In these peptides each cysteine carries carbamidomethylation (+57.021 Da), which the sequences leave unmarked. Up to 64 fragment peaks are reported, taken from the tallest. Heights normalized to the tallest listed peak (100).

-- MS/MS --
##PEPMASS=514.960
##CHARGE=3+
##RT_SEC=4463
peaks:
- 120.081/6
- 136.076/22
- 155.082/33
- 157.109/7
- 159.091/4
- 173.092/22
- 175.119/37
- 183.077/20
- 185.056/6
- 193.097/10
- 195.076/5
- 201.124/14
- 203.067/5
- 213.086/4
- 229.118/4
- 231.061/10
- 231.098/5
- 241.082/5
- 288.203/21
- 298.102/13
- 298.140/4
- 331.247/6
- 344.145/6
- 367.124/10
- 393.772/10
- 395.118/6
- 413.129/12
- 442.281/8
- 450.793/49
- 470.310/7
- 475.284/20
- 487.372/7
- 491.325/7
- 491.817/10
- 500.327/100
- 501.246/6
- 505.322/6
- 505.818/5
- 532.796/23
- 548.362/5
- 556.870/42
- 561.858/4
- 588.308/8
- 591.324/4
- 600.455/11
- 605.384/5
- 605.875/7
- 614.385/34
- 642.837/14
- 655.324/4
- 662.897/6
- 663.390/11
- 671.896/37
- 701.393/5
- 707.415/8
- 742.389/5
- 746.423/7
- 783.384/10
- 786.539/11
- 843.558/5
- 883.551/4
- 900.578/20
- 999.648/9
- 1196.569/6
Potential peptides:
#1 EADDIVNWLK[+28.0313]K[+28.0313]R	90%
Mods: dimethylation on K10 and dimethylation on K11 | Calculated monoisotopic mass: 1541.8566 Da | Intensity explained: 64% | Precursor neutral mass: 1541.858 Da
Marked peaks: 157.109 = y1-H2O; 159.091 = imm W; 173.092 = a2; 175.119 = y1; 183.077 = b2-H2O; 201.124 = internal DI-CO; 203.067 = internal DD-CO; 229.118 = internal DI; 231.061 = internal DD; 298.102 = b3-H2O; 331.247 = y2; 344.145 = internal DDI; 393.772 = y5++; 413.129 = b4-H2O; 442.281 = y6-NH3++; 450.793 = y6++; 487.372 = y3; 491.817 = y7-NH3++; 500.327 = y7++; 548.362 = y8-NH3++; 556.870 = y8++; 600.455 = y4; 605.875 = y9-NH3++; 614.385 = y9++; 662.897 = y10-H2O++; 671.896 = y10++; 707.415 = y11++; 786.539 = y5; 883.551 = y6-NH3; 900.578 = y6; 999.648 = y7

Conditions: Organism: Mus musculus. RIPA lysates, acetone precipitation, reduction/alkylation, light/heavy formaldehyde dimethylation, 1:1 mixing, trypsin digestion, polyglycerol-aldehyde negative selection of N-terminal peptides (TAILS), SDB-RPS desalting, fractionation, LC-MS/MS on LTQ-Orbitrap. Experimental condition: strain: C57BL/6; material: primary cortical neurons (embryonic, 7 days in vitro); medium: neurobasal medium with B27; extract: N-terminal peptide enrichment (TAILS); fraction: fraction 2. The proteins were cleaved with trypsin. How were the spectra acquired? On LTQ Orbitrap, using HCD.